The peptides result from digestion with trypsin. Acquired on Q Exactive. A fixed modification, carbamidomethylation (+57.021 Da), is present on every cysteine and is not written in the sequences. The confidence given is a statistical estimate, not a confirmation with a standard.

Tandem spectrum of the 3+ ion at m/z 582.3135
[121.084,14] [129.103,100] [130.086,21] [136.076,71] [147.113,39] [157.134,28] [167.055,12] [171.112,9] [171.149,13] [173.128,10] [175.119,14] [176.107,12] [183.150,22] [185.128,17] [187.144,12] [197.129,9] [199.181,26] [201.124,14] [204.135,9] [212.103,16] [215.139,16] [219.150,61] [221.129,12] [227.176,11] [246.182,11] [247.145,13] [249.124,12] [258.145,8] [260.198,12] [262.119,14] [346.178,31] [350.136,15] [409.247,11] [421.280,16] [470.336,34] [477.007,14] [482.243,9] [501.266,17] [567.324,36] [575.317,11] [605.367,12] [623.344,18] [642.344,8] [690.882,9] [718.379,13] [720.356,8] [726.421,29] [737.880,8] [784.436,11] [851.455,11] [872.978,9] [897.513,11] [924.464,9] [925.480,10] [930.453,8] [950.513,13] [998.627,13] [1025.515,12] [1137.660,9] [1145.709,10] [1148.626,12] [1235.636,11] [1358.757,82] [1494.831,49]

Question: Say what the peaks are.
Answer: 147.113 y1, 246.182 y2, 409.247 y3, 784.436 y6, 897.513 y7, 1148.626 y9, 1358.757 y11, 185.128 b2, 129.103 y1-H2O, 130.086 y1-NH3, 157.134 a2, 872.978 precursor++, 136.076 immonium Y

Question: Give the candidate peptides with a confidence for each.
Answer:
1. LASDPINHLFEVYVK (confidence 99%)

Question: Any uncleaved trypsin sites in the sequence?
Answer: None.

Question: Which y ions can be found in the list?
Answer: y1, y2, y3, y6, y7, y9 and y11.